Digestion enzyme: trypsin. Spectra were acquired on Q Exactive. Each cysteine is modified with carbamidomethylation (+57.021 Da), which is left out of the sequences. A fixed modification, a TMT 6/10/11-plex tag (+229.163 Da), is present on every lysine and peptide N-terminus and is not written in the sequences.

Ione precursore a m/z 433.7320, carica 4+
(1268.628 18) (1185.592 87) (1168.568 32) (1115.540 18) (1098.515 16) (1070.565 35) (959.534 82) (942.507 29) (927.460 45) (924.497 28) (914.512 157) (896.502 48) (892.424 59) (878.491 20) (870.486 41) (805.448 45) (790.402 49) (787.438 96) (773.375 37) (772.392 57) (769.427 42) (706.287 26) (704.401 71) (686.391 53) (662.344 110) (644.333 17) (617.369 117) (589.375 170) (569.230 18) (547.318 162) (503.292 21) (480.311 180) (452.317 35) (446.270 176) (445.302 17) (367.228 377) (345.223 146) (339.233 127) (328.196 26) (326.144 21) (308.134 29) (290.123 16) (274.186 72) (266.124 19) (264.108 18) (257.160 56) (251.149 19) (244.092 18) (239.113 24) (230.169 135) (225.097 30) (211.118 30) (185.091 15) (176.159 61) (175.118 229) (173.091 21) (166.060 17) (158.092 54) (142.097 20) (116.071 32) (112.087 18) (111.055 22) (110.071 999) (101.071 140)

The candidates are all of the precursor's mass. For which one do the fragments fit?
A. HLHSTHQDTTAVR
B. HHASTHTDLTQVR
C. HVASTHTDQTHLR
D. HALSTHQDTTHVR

HLHSTHQDTTAVR, labeled A. Matched b and y ion counts: 17 for A, 6 for B, 2 for C and 3 for D.

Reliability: 0.99
Peak labels:
110.071,imm H
367.228,b1
175.118,y1
480.311,b2
446.270,y4
589.375,a3
547.318,y5
914.512,a6
345.223,y3
101.071,imm Q
230.169,tag ion
339.233,a1
617.369,b3
662.344,y6
787.438,b5-18
1185.592,b8
274.186,y2
704.401,b4
772.392,y7-18
257.160,y2-17
158.092,y1-17
686.391,b4-18
790.402,y7
805.448,b5
927.460,y8
773.375,y7-17
452.317,a2
1070.565,b7
1168.568,b8-17
211.118,internal TH-28
225.097,internal HS
942.507,b6
308.134,internal HST-18
924.497,b6-18
328.196,y3-17
239.113,internal TH
326.144,internal HST
173.091,internal TA
251.149,internal LH
266.124,internal HQ
1268.628,b9-18
112.087,imm R-17
244.092,internal QD
1115.540,y10
644.333,y6-18
1098.515,y10-17